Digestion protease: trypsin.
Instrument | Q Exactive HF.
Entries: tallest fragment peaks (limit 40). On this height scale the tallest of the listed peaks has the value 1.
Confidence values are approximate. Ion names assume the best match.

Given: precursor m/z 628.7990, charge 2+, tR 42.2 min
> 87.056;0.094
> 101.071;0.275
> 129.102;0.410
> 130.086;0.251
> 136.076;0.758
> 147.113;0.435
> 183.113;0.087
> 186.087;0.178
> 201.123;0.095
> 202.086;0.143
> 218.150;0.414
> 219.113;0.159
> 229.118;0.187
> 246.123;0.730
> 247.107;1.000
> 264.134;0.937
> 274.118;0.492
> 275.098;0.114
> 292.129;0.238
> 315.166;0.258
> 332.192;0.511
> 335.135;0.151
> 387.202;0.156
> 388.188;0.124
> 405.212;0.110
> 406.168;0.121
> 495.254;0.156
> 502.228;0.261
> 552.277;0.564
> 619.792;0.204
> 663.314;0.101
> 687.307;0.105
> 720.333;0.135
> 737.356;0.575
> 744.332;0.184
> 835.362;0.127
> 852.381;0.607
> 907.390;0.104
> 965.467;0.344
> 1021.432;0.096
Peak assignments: 87.06 immonium N | 101.07 a1 | 129.10 y1-H2O | 130.09 y1-NH3 | 136.08 immonium Y | 147.11 y1 | 186.09 int(GQ) | 201.12 y2-NH3 | 218.15 y2 | 229.12 int(LD) | 264.13 a2 | 274.12 b2-H2O | 292.13 b2 | 315.17 y3-NH3 | 332.19 y3 | 335.14 int(GYN) | 387.20 b3-H2O | 388.19 b3-NH3 | 405.21 b3 | 495.25 y4 | 502.23 b4-H2O | 552.28 y5 | 619.79 precursor-H2O++ | 663.31 y6-NH3 | 687.31 b6-H2O | 720.33 y7-NH3 | 737.36 y7 | 744.33 b7-H2O | 835.36 y8-NH3 | 852.38 y8 | 907.39 b8-H2O | 965.47 y9 | 1021.43 b9-H2O
Putative peptide: QYLDGQGYNAK
Estimated probability: 0.99
Competing matches: none found
Molecular formula: C55H81N15O19
Error: +0.1 ppm
Explained intensity: 80%
Bonds covered: 8 of 10
Observed mass: 1255.583 Da
Order taken from the database: Q1-Y2, G5-Q6